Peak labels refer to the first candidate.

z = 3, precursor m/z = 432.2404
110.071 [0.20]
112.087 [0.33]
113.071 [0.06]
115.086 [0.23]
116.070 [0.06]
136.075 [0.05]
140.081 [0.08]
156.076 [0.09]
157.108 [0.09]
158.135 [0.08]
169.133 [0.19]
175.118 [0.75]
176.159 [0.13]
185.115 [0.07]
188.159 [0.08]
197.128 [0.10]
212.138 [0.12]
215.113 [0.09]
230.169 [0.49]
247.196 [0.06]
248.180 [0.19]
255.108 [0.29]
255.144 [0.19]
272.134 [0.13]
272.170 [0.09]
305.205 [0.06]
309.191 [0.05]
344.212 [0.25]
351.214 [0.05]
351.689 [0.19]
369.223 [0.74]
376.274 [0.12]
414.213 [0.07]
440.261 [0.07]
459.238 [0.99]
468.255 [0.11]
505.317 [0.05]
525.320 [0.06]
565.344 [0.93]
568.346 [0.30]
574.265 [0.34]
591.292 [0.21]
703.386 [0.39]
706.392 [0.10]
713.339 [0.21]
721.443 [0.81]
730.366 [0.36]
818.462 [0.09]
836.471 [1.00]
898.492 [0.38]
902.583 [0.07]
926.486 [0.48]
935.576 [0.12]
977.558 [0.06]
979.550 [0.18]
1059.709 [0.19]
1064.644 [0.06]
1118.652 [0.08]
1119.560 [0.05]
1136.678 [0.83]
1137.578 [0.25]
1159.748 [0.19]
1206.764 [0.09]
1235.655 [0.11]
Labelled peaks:
112.087 → R-NH3 immonium
157.108 → y1-H2O
169.133 → int PV-CO
175.118 → y1
185.115 → y3(2+)
197.128 → int PV
230.169 → intact tag
255.144 → y2-NH3
272.134 → int DR
272.170 → y2
344.212 → b1
351.214 → y3-H2O
369.223 → y3
414.213 → b5(2+)
459.238 → b2
468.255 → int DRPV
565.344 → y5
574.265 → b3
713.339 → b4-NH3
721.443 → y6
730.366 → b4
818.462 → y7-H2O
836.471 → y7
898.492 → a6
926.486 → b6
Best match: (tmt)-NDDRPVPPR
ID confidence: 0.99
Modifications: a TMT 6/10/11-plex tag on the N-terminus
Elemental formula: C52[13C]4H92N17[15N]O17
Precursor error: +0.1 ppm
Share of listed intensity explained: 62%
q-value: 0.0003
Protein: Perl (perl, A0A0F6QLW1)
Protein positions: 913-921
Organism: Nematostella vectensis
Precursor neutral mass: 1293.699 Da
Residues the ladder does not order: none

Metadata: Organism(s): Nematostella vectensis. Sample conditions: material: decellularized mesoglea (extracellular matrix). Peptides were produced with trypsin as the protease. The mass spectrometer was Q Exactive.